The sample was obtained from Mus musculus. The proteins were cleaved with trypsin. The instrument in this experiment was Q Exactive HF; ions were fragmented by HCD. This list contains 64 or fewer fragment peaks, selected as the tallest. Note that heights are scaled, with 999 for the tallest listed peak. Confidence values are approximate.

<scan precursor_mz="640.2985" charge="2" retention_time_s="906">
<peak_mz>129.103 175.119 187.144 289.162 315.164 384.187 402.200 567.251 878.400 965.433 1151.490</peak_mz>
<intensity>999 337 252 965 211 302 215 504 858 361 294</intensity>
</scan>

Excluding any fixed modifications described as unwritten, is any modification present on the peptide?
No reportable modification.

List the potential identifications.
KGESPVDYDGGR (99%)

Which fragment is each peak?
| m/z | ion |
|---|---|
| 175.12 | y1 |
| 289.16 | y3 |
| 315.16 | b3 |
| 384.19 | b4-18 |
| 402.20 | b4 |
| 567.25 | y5 |
| 878.40 | y8 |
| 965.43 | y9 |
| 1151.49 | y11 |